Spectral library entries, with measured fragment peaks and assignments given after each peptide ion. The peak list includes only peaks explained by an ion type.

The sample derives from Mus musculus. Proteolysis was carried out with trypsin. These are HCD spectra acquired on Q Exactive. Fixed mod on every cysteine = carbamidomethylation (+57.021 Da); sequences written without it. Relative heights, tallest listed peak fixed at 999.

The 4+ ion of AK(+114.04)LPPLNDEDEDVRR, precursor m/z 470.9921
175.12	226	y1
215.65	283	y3(2+)
217.08	82	DE-CO internal
245.08	117	DE internal
262.66	234	b4(2+)
314.18	86	b2
337.68	213	y5(2+)
395.20	175	y6(2+)
427.27	465	b3
430.29	120	y3
450.71	115	y7-H2O(2+)
459.72	350	y7(2+)
485.57	118	y12(3+)
517.23	318	y8(2+)
524.32	547	b4
565.74	283	y9-NH3(2+)
574.25	999	y9(2+)
621.37	82	b5
622.28	126	y10-NH3(2+)
630.79	196	y10(2+)
670.81	99	y11-NH3(2+)
679.32	265	y11(2+)
Match confidence: confident, 99%

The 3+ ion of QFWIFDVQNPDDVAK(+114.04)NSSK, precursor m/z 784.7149
212.10	197	NP internal
228.13	128	VQ internal
243.11	137	QN internal
248.14	283	a2
263.10	107	FD internal
276.13	235	b2
321.18	105	y3
328.11	143	PDD internal
435.22	217	y4
444.20	124	b3-H2O
445.19	389	b3-NH3
462.21	272	b3
558.28	171	b4-NH3
587.79	352	y10(2+)
677.36	174	y5
700.33	115	y12-NH3(2+)
748.40	310	y6
819.38	279	b6-H2O
820.37	116	b6-NH3
837.39	123	b6
847.46	149	y7
889.43	107	y15(2+)
918.45	105	b7-H2O
962.49	231	y8
1077.52	152	y9
1174.57	999	y10
1288.61	290	y11
Match confidence: confident, 99%